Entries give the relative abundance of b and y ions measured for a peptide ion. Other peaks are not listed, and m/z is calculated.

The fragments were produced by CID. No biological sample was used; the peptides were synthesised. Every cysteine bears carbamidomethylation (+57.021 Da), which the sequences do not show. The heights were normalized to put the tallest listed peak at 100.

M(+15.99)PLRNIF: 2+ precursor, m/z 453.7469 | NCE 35
  {166.086, 46} (y1)
  {245.095, 8} (b2)
  {257.644, 1} (b4++)
  {279.170, 5} (y2)
  {314.665, 12} (b5++)
  {331.703, 2} (y5++)
  {358.180, 6} (b3)
  {371.207, 100} (b6++)
  {380.229, 12} (y6++)
  {393.213, 2} (y3)
  {514.281, 5} (b4)
  {549.314, 14} (y4)
  {628.324, 13} (b5)
  {662.398, 12} (y5)
  {741.408, 45} (b6)
  {759.451, 10} (y6)

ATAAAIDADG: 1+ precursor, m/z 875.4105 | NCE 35
  {315.166, 1} (b4)
  {386.203, 8} (b5)
  {490.214, 6} (y5)
  {499.287, 25} (b6)
  {561.251, 6} (y6)
  {614.314, 22} (b7)
  {632.289, 7} (y7)
  {685.352, 43} (b8)
  {703.326, 6} (y8)
  {800.378, 100} (b9)

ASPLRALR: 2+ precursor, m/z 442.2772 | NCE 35
  {159.076, 5} (b2)
  {175.119, 31} (y1)
  {258.174, 2} (y4++)
  {288.203, 4} (y2)
  {298.679, 2} (b6++)
  {355.221, 100} (b7++)
  {359.240, 16} (y3)
  {363.243, 64} (y6++)
  {369.213, 1} (b4)
  {406.759, 14} (y7++)
  {515.341, 2} (y4)
  {525.314, 5} (b5)
  {596.352, 6} (b6)
  {628.425, 1} (y5)
  {709.436, 39} (b7)
  {725.478, 4} (y6)

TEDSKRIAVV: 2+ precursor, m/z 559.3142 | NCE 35
  {217.155, 5} (y2)
  {231.098, 15} (b2)
  {343.240, 2} (y6++)
  {346.124, 11} (b3)
  {359.180, 2} (b6++)
  {386.756, 14} (y7++)
  {401.276, 5} (y4)
  {415.722, 6} (b7++)
  {433.157, 7} (b4)
  {444.269, 51} (y8++)
  {451.241, 16} (b8++)
  {500.775, 100} (b9++)
  {508.790, 13} (y9++)
  {685.472, 8} (y6)
  {717.353, 5} (b6)
  {772.504, 18} (y7)
  {830.437, 9} (b7)
  {887.531, 23} (y8)
  {901.474, 11} (b8)
  {1000.542, 5} (b9)

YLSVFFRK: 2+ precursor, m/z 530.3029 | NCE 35
  {277.155, 20} (b2)
  {299.179, 3} (y4++)
  {303.214, 3} (y2)
  {348.713, 2} (y5++)
  {364.187, 8} (b3)
  {392.229, 50} (y6++)
  {448.771, 18} (y7++)
  {450.282, 13} (y3)
  {457.250, 2} (b7++)
  {463.255, 1} (b4)
  {597.351, 48} (y4)
  {696.419, 19} (y5)
  {783.451, 100} (y6)
  {896.535, 3} (y7)
  {913.493, 5} (b7)

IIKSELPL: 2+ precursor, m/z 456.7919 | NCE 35
  {227.175, 25} (b2)
  {229.155, 63} (y2)
  {342.239, 8} (y3)
  {342.718, 4} (b6++)
  {343.708, 2} (y6++)
  {355.270, 2} (b3)
  {391.245, 17} (b7++)
  {442.302, 6} (b4)
  {558.313, 2} (y5)
  {571.345, 7} (b5)
  {684.429, 67} (b6)
  {686.408, 100} (y6)
  {799.492, 6} (y7)

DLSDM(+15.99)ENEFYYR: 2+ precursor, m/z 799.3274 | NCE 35
  {229.118, 1} (b2)
  {316.150, 3} (b3)
  {338.182, 34} (y2)
  {431.177, 3} (b4)
  {501.246, 54} (y3)
  {578.213, 4} (b5)
  {584.242, 14} (y8++)
  {641.756, 10} (y9++)
  {648.314, 49} (y4)
  {685.272, 100} (y10++)
  {707.255, 9} (b6)
  {741.814, 6} (y11++)
  {777.357, 19} (y5)
  {821.298, 4} (b7)
  {891.400, 29} (y6)
  {950.341, 19} (b8)
  {1020.442, 23} (y7)
  {1097.409, 19} (b9)
  {1167.478, 17} (y8)
  {1260.473, 16} (b10)
  {1282.505, 15} (y9)
  {1369.536, 16} (y10)
  {1423.536, 7} (b11)

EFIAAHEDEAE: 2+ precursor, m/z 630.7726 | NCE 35
  {219.098, 6} (y2)
  {277.118, 7} (b2)
  {348.140, 2} (y3)
  {390.202, 2} (b3)
  {461.239, 3} (b4)
  {492.717, 5} (y9++)
  {521.727, 4} (b9++)
  {532.277, 3} (b5)
  {557.246, 26} (b10++)
  {566.251, 6} (y10++)
  {592.210, 3} (y5)
  {669.336, 1} (b6)
  {729.269, 6} (y6)
  {798.378, 5} (b7)
  {800.306, 7} (y7)
  {871.343, 100} (y8)
  {913.405, 3} (b8)
  {984.427, 11} (y9)
  {1042.448, 13} (b9)
  {1113.485, 21} (b10)

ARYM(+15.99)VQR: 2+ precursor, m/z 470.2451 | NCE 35
  {175.119, 100} (y1)
  {228.146, 35} (b2)
  {303.178, 23} (y2)
  {319.160, 12} (b5++)
  {356.676, 23} (y5++)
  {383.189, 19} (b6++)
  {391.209, 19} (b3)
  {402.246, 15} (y3)
  {434.727, 38} (y6++)
  {538.244, 27} (b4)
  {549.281, 23} (y4)
  {637.313, 31} (b5)
  {712.345, 65} (y5)
  {765.371, 69} (b6)

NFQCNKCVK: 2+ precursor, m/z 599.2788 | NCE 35
  {246.181, 7} (y2)
  {262.119, 14} (b2)
  {267.657, 1} (y4++)
  {324.679, 1} (y5++)
  {390.177, 18} (b3)
  {396.677, 5} (b6++)
  {404.694, 7} (y6++)
  {406.212, 39} (y3)
  {468.723, 40} (y7++)
  {476.692, 12} (b7++)
  {526.226, 49} (b8++)
  {534.307, 26} (y4)
  {542.257, 100} (y8++)
  {550.208, 27} (b4)
  {648.350, 20} (y5)
  {664.251, 9} (b5)
  {792.346, 13} (b6)
  {808.380, 68} (y6)
  {936.439, 50} (y7)
  {952.376, 22} (b7)
  {1051.445, 75} (b8)
  {1083.507, 1} (y8)

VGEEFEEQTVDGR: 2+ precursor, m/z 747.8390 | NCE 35
  {232.140, 36} (y2)
  {286.140, 9} (b3)
  {338.175, 1} (y6++)
  {347.167, 61} (y3)
  {415.182, 24} (b4)
  {446.236, 38} (y4)
  {467.217, 2} (y8++)
  {540.751, 5} (y9++)
  {547.283, 78} (y5)
  {562.251, 18} (b5)
  {605.273, 10} (y10++)
  {669.794, 12} (y11++)
  {675.342, 58} (y6)
  {691.293, 59} (b6)
  {698.305, 10} (y12++)
  {804.385, 93} (y7)
  {820.336, 26} (b7)
  {933.427, 100} (y8)
  {948.395, 26} (b8)
  {1049.442, 15} (b9)
  {1080.496, 83} (y9)
  {1148.511, 18} (b10)
  {1209.538, 23} (y10)
  {1263.538, 27} (b11)
  {1320.559, 2} (b12)
  {1395.602, 3} (y12)

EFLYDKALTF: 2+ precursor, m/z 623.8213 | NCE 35
  {267.134, 84} (y2)
  {277.118, 29} (b2)
  {380.218, 5} (y3)
  {390.202, 20} (b3)
  {429.224, 3} (y7++)
  {451.255, 4} (y4)
  {485.766, 23} (y8++)
  {490.758, 3} (b8++)
  {541.282, 51} (b9++)
  {553.266, 11} (b4)
  {559.300, 3} (y9++)
  {579.350, 33} (y5)
  {668.293, 8} (b5)
  {694.377, 92} (y6)
  {796.388, 4} (b6)
  {857.440, 100} (y7)
  {867.425, 6} (b7)
  {970.524, 43} (y8)
  {980.509, 65} (b8)
  {1081.556, 37} (b9)

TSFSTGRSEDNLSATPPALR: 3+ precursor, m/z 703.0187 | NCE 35
  {277.176, 6} (y5++)
  {327.700, 3} (y6++)
  {359.240, 1} (y3)
  {456.293, 8} (y4)
  {463.277, 1} (y9++)
  {477.220, 2} (b9++)
  {520.298, 2} (y10++)
  {524.235, 2} (b5)
  {534.733, 3} (b10++)
  {553.346, 100} (y5)
  {577.812, 5} (y11++)
  {581.257, 2} (b6)
  {591.755, 10} (b11++)
  {642.333, 3} (y12++)
  {648.297, 66} (b12++)
  {654.393, 53} (y6)
  {685.849, 36} (y13++)
  {691.813, 63} (b13++)
  {725.430, 42} (y7)
  {727.331, 23} (b14++)
  {737.358, 3} (b7)
  {763.900, 5} (y14++)
  {777.855, 59} (b15++)
  {792.410, 10} (y15++)
  {812.462, 58} (y8)
  {824.390, 4} (b8)
  {826.382, 2} (b16++)
  {842.934, 10} (y16++)
  {886.450, 18} (y17++)
  {910.427, 2} (b18++)
  {925.547, 3} (y9)
  {953.432, 3} (b9)
  {959.984, 7} (y18++)
  {966.969, 4} (b19++)
  {1068.459, 5} (b10)
  {1182.502, 1} (b11)
  {1295.586, 5} (b12)
  {1554.703, 2} (b15)

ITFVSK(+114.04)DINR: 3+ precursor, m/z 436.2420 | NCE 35
  {175.119, 2} (y1)
  {215.139, 17} (b2)
  {289.162, 8} (y2)
  {362.207, 2} (b3)
  {380.209, 5} (y5++)
  {395.727, 2} (b6++)
  {402.246, 8} (y3)
  {423.725, 16} (y6++)
  {453.240, 3} (b7++)
  {461.276, 4} (b4)
  {473.259, 11} (y7++)
  {509.782, 1} (b8++)
  {517.273, 11} (y4)
  {546.793, 100} (y8++)
  {566.803, 13} (b9++)
  {597.317, 37} (y9++)
  {759.411, 1} (y5)
  {846.443, 5} (y6)